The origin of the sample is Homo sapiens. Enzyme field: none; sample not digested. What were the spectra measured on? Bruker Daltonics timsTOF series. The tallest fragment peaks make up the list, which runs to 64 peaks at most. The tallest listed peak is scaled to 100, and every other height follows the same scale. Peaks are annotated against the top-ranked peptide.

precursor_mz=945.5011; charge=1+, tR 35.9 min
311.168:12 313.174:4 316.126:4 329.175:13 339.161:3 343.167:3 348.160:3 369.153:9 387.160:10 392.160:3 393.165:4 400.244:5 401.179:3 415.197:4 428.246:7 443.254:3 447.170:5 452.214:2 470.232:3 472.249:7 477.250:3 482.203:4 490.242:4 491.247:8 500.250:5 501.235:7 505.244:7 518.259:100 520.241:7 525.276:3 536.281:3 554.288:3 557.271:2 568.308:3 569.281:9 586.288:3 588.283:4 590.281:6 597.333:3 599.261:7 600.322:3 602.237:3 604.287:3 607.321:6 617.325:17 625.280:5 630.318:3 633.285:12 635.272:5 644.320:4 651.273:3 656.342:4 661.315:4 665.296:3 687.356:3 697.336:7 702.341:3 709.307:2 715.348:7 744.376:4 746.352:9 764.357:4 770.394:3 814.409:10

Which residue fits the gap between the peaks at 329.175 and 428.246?
The interval measures 99.071 and matches valine (V), residue mass 99.068.

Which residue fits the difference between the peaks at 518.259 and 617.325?
The step is 99.066; valine (V) has residue mass 99.068 and matches it.

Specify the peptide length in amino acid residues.
9 residues in total.

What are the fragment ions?
- internal PMS, 316.126
- b3, 329.175
- internal PMSA, 387.160
- internal VPMS, 415.197
- b4, 428.246
- y5-H2O, 500.250
- y5, 518.259
- y6, 617.325
- b6, 656.342
- b8, 814.409

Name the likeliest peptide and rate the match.
LSQVPMSAL
ID confidence: confident, 98%

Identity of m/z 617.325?
At m/z 617.325 the ion is y6, which denotes the last 6 residues (VPMSAL), charge 1+.

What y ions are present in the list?
y5 and y6.

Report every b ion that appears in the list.
b3, b4, b6 and b8.